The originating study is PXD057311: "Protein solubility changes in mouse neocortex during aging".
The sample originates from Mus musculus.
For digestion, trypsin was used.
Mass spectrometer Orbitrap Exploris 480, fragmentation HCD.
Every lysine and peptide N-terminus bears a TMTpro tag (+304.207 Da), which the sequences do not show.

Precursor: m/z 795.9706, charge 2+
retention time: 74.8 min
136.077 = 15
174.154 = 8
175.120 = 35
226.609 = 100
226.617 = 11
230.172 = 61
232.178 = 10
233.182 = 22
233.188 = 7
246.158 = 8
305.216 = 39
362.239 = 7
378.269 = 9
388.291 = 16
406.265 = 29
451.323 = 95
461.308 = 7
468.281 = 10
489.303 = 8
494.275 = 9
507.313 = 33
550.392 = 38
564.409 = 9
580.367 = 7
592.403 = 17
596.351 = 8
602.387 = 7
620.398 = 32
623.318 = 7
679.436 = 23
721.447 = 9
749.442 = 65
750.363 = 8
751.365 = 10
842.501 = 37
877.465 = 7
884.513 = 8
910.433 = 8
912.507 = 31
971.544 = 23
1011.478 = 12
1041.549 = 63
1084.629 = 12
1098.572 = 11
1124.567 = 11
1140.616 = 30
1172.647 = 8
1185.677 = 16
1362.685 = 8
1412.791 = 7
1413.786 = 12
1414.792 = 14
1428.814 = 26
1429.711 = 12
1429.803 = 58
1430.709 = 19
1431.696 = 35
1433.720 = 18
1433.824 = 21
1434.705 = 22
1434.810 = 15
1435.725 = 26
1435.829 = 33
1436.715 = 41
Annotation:
imm Y 136.077
whole tag 305.216
a1 378.269
b1 406.265
y1 451.323
b2-18 489.303
b2 507.313
y2 550.392
a3 592.403
b3-18 602.387
b3 620.398
y3 679.436
a4 721.447
b4 749.442
y4 842.501
a5 884.513
b5 912.507
y5 971.544
b6 1041.549
y6 1084.629
b7 1140.616
y7 1185.677
Suggested sequence: TTIEYEVK (0.99)
Chemical formula: C60[13C]14H121N11[15N]4O22
Calculated mass: 1589.9162 Da
Error: +6.6 ppm
Share of listed intensity explained: 45%
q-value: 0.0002
Taxon: Mus musculus
Observed mass: 1589.927 Da
Residues whose order the peaks leave open: none
Apparently also in the isolation window: YLTGTEEVYGR, 2+, precursor 796.42. Ions: y1 175.120, y4 494.275, y5 623.318, y8 910.433, y9 1011.478, b7 1098.572, y10 1124.567